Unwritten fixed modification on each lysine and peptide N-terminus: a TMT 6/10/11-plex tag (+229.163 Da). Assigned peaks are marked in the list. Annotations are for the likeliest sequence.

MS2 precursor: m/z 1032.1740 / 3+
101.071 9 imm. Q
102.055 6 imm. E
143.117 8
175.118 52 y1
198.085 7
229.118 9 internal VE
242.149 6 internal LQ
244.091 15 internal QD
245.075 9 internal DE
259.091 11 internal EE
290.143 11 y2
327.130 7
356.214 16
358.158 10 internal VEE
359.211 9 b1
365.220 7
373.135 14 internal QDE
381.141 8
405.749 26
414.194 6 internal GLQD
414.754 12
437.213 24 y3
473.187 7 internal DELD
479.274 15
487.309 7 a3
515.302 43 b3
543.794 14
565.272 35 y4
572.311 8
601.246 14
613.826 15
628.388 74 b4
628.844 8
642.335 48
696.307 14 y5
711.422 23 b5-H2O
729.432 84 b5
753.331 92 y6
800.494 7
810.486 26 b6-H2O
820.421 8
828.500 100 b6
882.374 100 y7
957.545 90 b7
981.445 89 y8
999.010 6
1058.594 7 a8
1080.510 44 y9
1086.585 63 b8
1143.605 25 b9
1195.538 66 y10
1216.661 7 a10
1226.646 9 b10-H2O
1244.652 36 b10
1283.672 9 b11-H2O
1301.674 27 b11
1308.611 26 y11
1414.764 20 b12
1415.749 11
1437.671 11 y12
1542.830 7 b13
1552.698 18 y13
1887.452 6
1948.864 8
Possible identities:
#1 EGVITVEEGTGLQDELDVVEGMQFDR	fairly high, 90%
Chemical formula: C129[13C]4H213N32[15N]O49S
Error: -0.4 ppm
Matched intensity: 84%
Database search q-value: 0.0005
Measured neutral mass: 3093.500 Da
Stretches of unproven order: G2-V3

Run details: Digested with trypsin. Fragmentation | HCD.